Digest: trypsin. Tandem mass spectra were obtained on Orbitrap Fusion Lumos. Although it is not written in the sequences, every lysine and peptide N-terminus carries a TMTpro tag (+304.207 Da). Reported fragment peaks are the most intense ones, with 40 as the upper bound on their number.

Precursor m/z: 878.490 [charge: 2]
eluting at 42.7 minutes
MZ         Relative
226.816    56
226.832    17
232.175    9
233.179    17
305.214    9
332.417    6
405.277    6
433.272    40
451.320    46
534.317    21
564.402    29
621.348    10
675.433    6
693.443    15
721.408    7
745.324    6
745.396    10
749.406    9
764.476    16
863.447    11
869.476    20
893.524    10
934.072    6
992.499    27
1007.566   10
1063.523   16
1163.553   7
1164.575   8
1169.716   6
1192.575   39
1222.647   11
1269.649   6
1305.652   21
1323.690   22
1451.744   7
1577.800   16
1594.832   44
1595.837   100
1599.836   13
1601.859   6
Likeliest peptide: QTSQNEAELK, 0.99
PTMs: only the fixed ones
Elemental formula: C62[13C]14H128N16[15N]4O26
Theoretical neutral mass: 1754.9660 Da
Peak annotations:
- whole tag, 305.214
- a1, 405.277
- b1, 433.272
- y1, 451.320
- b2, 534.317
- y2, 564.402
- b3, 621.348
- y3-H2O, 675.433
- y3, 693.443
- a4, 721.408
- b4, 749.406
- y4, 764.476
- b5, 863.447
- p-H2O 2+, 869.476
- y5, 893.524
- b6, 992.499
- y6, 1007.566
- b7, 1063.523
- a8, 1164.575
- b8, 1192.575
- y8, 1222.647
- b9, 1305.652
- y9, 1323.690